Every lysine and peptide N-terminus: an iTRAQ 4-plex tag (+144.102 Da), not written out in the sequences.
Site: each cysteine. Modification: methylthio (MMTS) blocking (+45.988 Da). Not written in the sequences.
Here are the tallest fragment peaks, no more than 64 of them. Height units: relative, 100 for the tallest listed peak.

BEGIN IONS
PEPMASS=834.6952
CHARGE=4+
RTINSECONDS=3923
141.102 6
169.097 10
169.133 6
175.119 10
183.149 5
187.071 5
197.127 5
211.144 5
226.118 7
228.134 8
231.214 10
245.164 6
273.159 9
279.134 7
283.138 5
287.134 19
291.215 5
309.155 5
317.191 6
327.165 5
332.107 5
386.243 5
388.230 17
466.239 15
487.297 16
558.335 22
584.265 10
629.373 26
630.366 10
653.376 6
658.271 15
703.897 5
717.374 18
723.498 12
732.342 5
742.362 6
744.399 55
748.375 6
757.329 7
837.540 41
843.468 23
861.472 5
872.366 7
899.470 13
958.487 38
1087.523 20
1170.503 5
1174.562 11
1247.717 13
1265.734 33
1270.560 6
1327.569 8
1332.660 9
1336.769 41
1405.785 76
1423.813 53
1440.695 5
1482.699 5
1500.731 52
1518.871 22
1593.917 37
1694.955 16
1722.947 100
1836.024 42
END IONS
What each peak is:
175.12 → y1
317.19 → y3
388.23 → y4
487.30 → y5
558.34 → y6
629.37 → y7
744.40 → y8
843.47 → y9
958.49 → y10
1087.52 → y11
1174.56 → y12
1500.73 → y16
723.50 → b5
837.54 → b6
1265.73 → b10
1336.77 → b11
1423.81 → b12
1593.92 → b14
1722.95 → b15
1836.02 → b16
1482.70 → y16-H2O
742.36 → y16-NH3++
1247.72 → b10-H2O
1405.79 → b12-H2O
703.90 → b12-NH3++
1518.87 → b13-H2O
1694.96 → a15
141.10 → int. PA-CO
169.10 → int. PA
169.13 → int. PV-CO
183.15 → int. LP-CO
187.07 → int. GE
197.13 → int. PV
211.14 → int. LP
226.12 → int. PAG
228.13 → int. IN
327.17 → int. PAGT
332.11 → int. SED
Top hit: RLPVINPTTEASIGEIPAGTSEDVDAAVAAAR, 99%
Modified residues: only the fixed ones; Formula: C140[13C]3H239N40[15N]O50; Calculated mass: 3334.7490 Da; Precursor error: +0.8 ppm; Backbone bonds with an ion: 19 of 31; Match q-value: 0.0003; Neutral mass: 3334.752 Da

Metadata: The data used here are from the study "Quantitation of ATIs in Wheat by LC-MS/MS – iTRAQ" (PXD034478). The study covers Triticum aestivum and Triticum turgidum subsp. durum. Recorded for this sample: material: wholemeal flour (grain); extract: total extractable protein (50% 1-propanol, Tris-HCl, DTT), tryptic peptides; itraq mix: control cultivar (114, 116) and ATI-silenced line (115, 117). Proteins were subjected to digestion with trypsin. Measured on Q Exactive HF.